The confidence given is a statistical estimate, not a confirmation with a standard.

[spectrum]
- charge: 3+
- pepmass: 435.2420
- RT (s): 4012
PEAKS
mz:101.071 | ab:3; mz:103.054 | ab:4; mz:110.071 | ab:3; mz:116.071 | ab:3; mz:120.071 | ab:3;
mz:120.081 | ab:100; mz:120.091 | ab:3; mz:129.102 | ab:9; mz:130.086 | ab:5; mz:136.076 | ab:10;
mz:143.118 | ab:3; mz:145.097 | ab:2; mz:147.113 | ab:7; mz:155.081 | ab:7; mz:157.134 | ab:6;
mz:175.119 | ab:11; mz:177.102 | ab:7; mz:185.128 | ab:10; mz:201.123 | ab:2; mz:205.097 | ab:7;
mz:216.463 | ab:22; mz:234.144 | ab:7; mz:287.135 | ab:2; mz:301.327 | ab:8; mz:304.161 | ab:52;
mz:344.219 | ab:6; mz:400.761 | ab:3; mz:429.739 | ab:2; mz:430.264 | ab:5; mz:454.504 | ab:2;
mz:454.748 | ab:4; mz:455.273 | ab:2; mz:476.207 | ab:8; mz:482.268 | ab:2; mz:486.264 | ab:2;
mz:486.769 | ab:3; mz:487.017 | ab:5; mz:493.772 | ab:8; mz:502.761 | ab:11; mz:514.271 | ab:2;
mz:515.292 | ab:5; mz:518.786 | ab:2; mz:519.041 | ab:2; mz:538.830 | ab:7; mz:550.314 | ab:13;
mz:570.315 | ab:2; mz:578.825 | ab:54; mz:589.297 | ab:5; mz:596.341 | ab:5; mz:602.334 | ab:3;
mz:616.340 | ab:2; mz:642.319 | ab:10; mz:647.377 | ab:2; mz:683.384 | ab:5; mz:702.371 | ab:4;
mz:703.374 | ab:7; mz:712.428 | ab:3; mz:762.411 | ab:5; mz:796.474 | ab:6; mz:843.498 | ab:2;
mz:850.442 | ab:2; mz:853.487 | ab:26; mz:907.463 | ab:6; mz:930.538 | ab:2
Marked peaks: 175.12 [y_1], 304.16 [y_2], 476.21 [y_4], 589.30 [y_5], 702.37 [y_6], 429.74 [y_7^2+], 493.77 [y_8^2+], 550.31 [y_9^2+], 578.83 [y_10^2+], 205.10 [b_2], 602.33 [b_5], 287.14 [y_2-NH3], 570.32 [y_10-NH3^2+], 177.10 [a_2], 455.27 [GLQR internal], 101.07 [imm Q], 120.08 [imm F]
Candidates: {"FGLQRILGDER": "99%"}
Modifications: none
Calculated monoisotopic mass: 1302.7044 Da
Error: -0.2 ppm
Source protein: Protein diaphanous homolog 2 (Diaph2, O70566)
Taxon: Mus musculus
Probable second peptide in the scan: LALPGFSTPRDK, 3+, precursor 434.58. Ions: 147.11 [y_1], 185.13 [b_2], 515.29 [y_4], 616.34 [y_5], 703.37 [y_6], 850.44 [y_7], 907.46 [y_8]

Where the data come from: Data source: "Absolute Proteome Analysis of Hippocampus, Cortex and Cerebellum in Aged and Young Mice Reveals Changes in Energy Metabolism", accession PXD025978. This one is from Mus musculus. Recorded for this sample: strain: C57BL/10J; extract: SDS lysate, MED FASP LysC and trypsin digest. Digestion protease: trypsin. The peptide ions were fragmented by HCD; the mass spectrometer was Q Exactive HF.